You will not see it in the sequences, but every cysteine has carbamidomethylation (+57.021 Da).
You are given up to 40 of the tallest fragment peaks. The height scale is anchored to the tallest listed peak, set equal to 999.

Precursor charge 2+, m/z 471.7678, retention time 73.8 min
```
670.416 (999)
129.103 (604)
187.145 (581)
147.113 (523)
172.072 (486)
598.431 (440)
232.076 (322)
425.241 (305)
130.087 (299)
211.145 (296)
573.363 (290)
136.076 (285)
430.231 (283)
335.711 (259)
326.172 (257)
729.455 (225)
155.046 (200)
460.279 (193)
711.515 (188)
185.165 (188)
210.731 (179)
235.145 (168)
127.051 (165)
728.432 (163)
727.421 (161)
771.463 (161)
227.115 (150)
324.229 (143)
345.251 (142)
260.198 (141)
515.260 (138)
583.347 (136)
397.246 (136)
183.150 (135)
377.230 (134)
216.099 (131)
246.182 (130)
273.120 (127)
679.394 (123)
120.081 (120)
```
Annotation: 147.11 (y1+ +K); 246.18 (y2+ +V); 345.25 (y3+ +V); 460.28 (y4+ +D); 573.36 (y5+ +L); 670.42 (y6+ +P); 335.71 (y6++); 771.46 (y7+ +T); 172.07 (b2+ +GN); 273.12 (b3+ +T); 129.10 (y1-H2O+); 130.09 (y1-NH3+); 377.23 (y7-H2O++); 155.05 (b2-NH3+); 326.17 (int. PLD); 425.24 (int. PLDV)
Suggested sequence: GNTPLDVVK, 99%
Precursor mass error: +3.0 ppm; Matched intensity: 51%; Cleavages seen: 7 of 8; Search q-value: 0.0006; Protein match: Citrate transport protein (sea, Q7KSQ0); Location: 245-253; Protein's organism: Drosophila melanogaster; Observed mass: 941.521 Da; Order taken from the database: G1-N2

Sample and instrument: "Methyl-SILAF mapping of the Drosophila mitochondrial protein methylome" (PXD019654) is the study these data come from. The specimen is from Drosophila melanogaster. The digest was prepared with trypsin. Tandem mass spectra were obtained by HCD.